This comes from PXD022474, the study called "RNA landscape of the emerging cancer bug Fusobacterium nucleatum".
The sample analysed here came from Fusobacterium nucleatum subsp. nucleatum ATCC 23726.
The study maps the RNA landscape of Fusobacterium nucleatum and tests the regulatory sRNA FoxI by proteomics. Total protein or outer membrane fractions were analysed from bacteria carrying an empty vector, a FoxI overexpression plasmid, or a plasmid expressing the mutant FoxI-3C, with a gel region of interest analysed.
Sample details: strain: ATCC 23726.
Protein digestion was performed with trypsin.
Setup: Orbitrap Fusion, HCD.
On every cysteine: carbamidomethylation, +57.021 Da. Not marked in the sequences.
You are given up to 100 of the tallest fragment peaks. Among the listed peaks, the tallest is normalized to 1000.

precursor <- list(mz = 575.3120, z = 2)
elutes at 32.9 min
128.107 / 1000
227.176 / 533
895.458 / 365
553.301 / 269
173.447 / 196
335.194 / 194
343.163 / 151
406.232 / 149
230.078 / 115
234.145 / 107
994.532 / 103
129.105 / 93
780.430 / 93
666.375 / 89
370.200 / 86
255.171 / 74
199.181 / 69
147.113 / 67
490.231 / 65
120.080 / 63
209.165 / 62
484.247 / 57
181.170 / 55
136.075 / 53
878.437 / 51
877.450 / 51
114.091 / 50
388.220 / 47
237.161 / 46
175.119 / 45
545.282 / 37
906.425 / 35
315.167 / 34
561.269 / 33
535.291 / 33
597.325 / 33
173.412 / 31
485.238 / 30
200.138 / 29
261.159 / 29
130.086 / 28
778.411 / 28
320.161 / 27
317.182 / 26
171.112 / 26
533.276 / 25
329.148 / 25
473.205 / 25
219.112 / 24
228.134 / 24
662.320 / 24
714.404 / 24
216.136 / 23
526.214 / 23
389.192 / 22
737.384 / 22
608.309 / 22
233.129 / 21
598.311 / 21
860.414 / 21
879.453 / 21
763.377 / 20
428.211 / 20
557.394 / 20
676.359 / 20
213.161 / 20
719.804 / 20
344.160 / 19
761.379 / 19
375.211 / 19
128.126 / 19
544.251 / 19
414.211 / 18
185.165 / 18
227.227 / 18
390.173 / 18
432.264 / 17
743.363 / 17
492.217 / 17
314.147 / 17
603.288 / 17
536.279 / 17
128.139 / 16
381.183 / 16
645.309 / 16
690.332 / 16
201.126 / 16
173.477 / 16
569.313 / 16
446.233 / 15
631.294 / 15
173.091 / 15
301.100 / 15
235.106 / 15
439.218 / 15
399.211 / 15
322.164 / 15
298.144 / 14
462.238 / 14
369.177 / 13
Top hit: [Acetyl]-LVDNIFATSK
Reliability: high, 85%
Runners-up: other [very low, 15%]
Mods: acetylation on the N-terminus
Calculated monoisotopic mass: 1148.6077 Da
Mass error: +1.5 ppm
Intensity explained: 70%
Bond coverage: 9 of 9
From protein: Aminotransferase (HMPREF0397_0747, D5RC12)
Protein's organism: Fusobacterium nucleatum
Observed mass: 1148.609 Da
Residues the ladder does not order: none
Peak annotations: 120.080 F immonium, 128.107 a1, 130.086 y1-NH3, 147.113 y1, 200.138 int. NI-CO, 216.136 y2-H2O, 219.112 int. FA, 227.176 a2, 228.134 int. NI, 230.078 int. DN, 234.145 y2, 237.161 b2-H2O, 255.171 b2, 261.159 int. IF, 317.182 y3-H2O, 320.161 int. FAT, 329.148 int. VDN, 335.194 y3, 343.163 int. DNI, 370.200 b3, 388.220 y4-H2O, 406.232 y4, 439.218 y8-H2O^2+, 484.247 b4, 490.231 int. DNIF, 535.291 y5-H2O, 536.279 y5-NH3, 553.301 y5, 597.325 b5, 666.375 y6, 780.430 y7, 877.450 y8-H2O, 878.437 y8-NH3, 895.458 y8, 994.532 y9